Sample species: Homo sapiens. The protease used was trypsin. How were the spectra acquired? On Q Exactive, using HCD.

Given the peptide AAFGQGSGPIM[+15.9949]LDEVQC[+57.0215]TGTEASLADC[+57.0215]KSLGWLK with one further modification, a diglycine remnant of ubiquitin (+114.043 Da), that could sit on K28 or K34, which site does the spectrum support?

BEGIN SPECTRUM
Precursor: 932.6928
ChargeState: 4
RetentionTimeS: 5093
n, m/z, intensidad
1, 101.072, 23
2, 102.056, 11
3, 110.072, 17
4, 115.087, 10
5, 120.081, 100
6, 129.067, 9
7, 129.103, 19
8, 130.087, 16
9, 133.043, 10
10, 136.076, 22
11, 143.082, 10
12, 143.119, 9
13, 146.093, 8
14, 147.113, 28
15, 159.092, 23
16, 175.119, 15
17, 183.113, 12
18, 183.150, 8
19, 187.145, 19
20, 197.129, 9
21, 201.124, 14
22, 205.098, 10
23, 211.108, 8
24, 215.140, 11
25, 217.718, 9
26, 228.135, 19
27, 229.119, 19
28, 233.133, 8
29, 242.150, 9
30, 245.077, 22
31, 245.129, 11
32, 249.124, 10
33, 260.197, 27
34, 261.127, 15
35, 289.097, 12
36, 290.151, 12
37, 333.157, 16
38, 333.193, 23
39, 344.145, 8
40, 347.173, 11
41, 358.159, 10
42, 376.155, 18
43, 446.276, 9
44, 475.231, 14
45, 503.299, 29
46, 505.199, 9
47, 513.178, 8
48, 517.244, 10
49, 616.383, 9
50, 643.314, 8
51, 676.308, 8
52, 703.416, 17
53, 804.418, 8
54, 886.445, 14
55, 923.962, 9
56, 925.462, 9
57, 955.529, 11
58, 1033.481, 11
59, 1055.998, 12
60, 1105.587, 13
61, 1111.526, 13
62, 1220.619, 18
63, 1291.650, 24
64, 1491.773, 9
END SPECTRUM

ion(s): y1 at 147.113, y2 at 260.197 and y4 at 503.299 | fits: K28 | does not fit: K34. K28 carries the modification: AAFGQGSGPIM[+15.9949]LDEVQC[+57.0215]TGTEASLADC[+57.0215]K[+114.0429]SLGWLK.

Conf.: 99%
Explained peaks: [(101.072, "Q immonium"), (102.056, "E immonium"), (115.087, "a2"), (120.081, "F immonium"), (129.103, "y1-H2O"), (130.087, "y1-NH3"), (133.043, "C(cam) immonium"), (143.082, "b2"), (147.113, "y1"), (159.092, "W immonium"), (183.113, "int. SL-H2O"), (201.124, "int. SL"), (205.098, "int. FG"), (228.135, "int. VQ"), (229.119, "int. LD"), (233.133, "int. IM[+15.9949]-CO"), (245.077, "int. DE"), (260.197, "y2"), (261.127, "int. IM[+15.9949]"), (289.097, "int. QC[+57.0215]"), (290.151, "b3"), (333.157, "int. FGQ"), (344.145, "int. DEV"), (347.173, "b4"), (358.159, "int. LDE"), (376.155, "int. M[+15.9949]LD"), (446.276, "y3"), (475.231, "b5"), (503.299, "y4"), (505.199, "int. M[+15.9949]LDE"), (616.383, "y5"), (676.308, "b8"), (703.416, "y6"), (886.445, "b10"), (925.462, "y16++"), (1033.481, "b11"), (1055.998, "y18++"), (1105.587, "y8"), (1111.526, "y19-NH3++"), (1220.619, "y9"), (1291.650, "y10"), (1491.773, "y12")]